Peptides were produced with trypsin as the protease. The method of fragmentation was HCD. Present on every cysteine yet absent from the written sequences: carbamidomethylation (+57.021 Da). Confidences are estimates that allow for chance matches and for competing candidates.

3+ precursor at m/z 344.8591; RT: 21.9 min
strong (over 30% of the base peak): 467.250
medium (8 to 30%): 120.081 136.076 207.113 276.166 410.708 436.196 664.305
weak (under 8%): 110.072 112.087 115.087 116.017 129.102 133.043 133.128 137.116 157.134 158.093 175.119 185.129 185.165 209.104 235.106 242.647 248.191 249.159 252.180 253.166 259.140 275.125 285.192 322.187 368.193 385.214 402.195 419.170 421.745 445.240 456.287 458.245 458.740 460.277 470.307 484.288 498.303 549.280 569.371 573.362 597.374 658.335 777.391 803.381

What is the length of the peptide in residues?
Length: 8 residues.

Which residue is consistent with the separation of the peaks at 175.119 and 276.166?
The spacing of 101.047 matches threonine (T), whose residue mass is 101.048.

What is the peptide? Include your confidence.
VLRDLCTR - secure, 99%

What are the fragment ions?
112.087 R-NH3 immonium
133.043 C(cam) immonium
158.093 y1-NH3
175.119 y1
185.165 a2
242.647 b4^2+
259.140 y2-NH3
276.166 y2
402.195 y6-NH3^2+
410.708 y6^2+
419.170 y3-NH3
436.196 y3
458.245 y7-H2O^2+
458.740 y7-NH3^2+
467.250 y7^2+
484.288 b4
498.303 internal-LRDL
549.280 y4
597.374 b5
664.305 y5
803.381 y6-NH3

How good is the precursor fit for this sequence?
m/z calculated: 344.8588. Resulting error: +0.8 ppm.